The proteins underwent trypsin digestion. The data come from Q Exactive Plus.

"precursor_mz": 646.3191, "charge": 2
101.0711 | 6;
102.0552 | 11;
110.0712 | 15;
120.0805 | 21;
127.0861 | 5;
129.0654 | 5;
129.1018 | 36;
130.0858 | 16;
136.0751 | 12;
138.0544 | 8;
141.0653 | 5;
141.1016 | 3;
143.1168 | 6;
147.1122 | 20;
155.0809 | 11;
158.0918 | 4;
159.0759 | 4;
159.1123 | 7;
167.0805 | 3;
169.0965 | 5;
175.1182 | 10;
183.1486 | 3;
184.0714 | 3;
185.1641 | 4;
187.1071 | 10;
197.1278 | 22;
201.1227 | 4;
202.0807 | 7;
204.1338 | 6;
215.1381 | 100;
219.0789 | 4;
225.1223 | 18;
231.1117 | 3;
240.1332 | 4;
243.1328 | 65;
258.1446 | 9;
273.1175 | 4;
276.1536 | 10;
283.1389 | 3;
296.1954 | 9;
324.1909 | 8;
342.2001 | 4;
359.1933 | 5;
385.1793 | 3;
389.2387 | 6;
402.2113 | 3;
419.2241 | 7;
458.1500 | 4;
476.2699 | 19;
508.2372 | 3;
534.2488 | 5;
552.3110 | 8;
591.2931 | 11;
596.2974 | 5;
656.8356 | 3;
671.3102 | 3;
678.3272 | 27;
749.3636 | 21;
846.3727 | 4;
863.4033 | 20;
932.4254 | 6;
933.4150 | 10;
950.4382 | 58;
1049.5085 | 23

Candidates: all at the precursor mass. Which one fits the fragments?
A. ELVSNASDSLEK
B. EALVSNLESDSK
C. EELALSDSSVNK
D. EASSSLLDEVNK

A.

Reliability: 90%
Peak identities:
m/z 102.0552: a1
m/z 129.1018: y1-H2O
m/z 130.0858: y1-NH3
m/z 141.0653: AS-H2O internal
m/z 147.1122: y1
m/z 159.0759: AS internal
m/z 159.1123: VS-CO internal
m/z 169.0965: VS-H2O internal
m/z 184.0714: SN-H2O internal
m/z 187.1071: VS internal
m/z 201.1227: SL internal
m/z 202.0807: SN internal
m/z 215.1381: a2
m/z 225.1223: b2-H2O
m/z 243.1328: b2
m/z 258.1446: y2-H2O
m/z 273.1175: SNA internal
m/z 276.1536: y2
m/z 324.1909: b3-H2O
m/z 342.2001: b3
m/z 389.2387: y3
m/z 476.2699: y4
m/z 591.2931: y5
m/z 596.2974: b6-H2O
m/z 678.3272: y6
m/z 749.3636: y7
m/z 846.3727: y8-NH3
m/z 863.4033: y8
m/z 932.4254: y9-H2O
m/z 933.4150: y9-NH3
m/z 950.4382: y9
m/z 1049.5085: y10